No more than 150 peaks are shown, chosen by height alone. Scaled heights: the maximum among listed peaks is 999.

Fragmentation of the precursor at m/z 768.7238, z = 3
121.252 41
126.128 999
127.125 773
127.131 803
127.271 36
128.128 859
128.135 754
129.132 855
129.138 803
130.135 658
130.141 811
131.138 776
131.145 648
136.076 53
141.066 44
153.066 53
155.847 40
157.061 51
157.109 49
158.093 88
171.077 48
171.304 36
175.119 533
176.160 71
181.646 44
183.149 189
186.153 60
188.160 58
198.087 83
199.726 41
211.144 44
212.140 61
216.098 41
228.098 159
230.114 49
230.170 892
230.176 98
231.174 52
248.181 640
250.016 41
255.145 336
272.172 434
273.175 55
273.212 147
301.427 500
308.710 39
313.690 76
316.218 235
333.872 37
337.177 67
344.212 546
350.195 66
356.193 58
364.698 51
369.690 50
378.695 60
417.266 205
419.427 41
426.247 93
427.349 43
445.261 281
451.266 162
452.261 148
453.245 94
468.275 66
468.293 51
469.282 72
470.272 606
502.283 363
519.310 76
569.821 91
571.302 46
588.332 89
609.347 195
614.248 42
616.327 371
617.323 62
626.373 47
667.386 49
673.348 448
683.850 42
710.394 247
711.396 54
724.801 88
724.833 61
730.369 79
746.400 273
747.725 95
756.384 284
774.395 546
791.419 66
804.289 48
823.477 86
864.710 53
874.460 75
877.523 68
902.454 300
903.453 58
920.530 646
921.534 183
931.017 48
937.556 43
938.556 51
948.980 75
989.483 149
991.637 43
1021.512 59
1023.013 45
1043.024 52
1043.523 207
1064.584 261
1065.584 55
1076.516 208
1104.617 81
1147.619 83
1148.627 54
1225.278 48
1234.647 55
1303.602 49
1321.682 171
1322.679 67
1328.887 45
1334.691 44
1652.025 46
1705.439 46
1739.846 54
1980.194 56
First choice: [TMT6plex]-NTGNGTQSSM[Oxidation]GSPLTRPTPR (confidence 0.99)
Modifications: a TMT 6/10/11-plex tag on the N-terminus and oxidation on M10
Calculated mass: 2303.1491 Da
Precursor mass error: +0.2 ppm
Backbone bonds with an ion: 14 of 19
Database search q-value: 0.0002
From protein: CLIP-associating protein 2 (Clasp2, Q8BRT1)
Protein positions: 873-892
Residues the ladder does not order: M10-S12, P13-T15, P17-T18
Fragment annotation:
126.128 reporter
230.170 intact tag
128.128 reporter
129.132 reporter
130.141 reporter
127.131 reporter
129.138 reporter
131.138 reporter
127.125 reporter
128.135 reporter
130.135 reporter
131.145 reporter
920.530 y8-NH3
470.272 y4
344.212 b1
774.395 b6
175.119 y1
673.348 b5
272.172 y2
616.327 b4
502.283 b3
255.145 y2-NH3
902.454 b7
756.384 b6-H2O
445.261 b2
746.400 a6
1064.584 y10-NH3
710.394 y6-NH3
316.218 a1
1076.516 b9
417.266 a2
609.347 y5-NH3
183.149 internal PL-CO
921.534 y8-NH3 M+1
989.483 b8
452.261 y4-H2O
453.245 y4-NH3
588.332 a4
158.093 y1-NH3
823.477 y7-NH3
198.087 internal QS-H2O
313.690 y5²⁺
874.460 a7
469.282 y8²⁺
903.453 b7 M+1
356.193 y3-NH3
1065.584 y10-NH3 M+1
273.175 y2 M+1
711.396 y6-NH3 M+1
231.174 intact tag M+1
468.293 internal PLTR
938.556 y8 M+1
157.109 y1-H2O
230.114 internal TQ
1303.602 b12-CH4SO
626.373 y5
211.144 internal PL
937.556 y8
216.098 internal QS

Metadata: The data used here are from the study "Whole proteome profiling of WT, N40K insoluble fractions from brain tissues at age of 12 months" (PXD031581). Origin (species): Mus musculus. Conditions of this sample: run type: fraction series; material: hippocampus; time: 12 months of age; extract: RIPA-insoluble fraction (8 M urea, 2% SDS); tmt mix: wild type and N40K transgenic; fraction: 30. The sample was digested using trypsin. Instrument and fragmentation method: Q Exactive HF, HCD.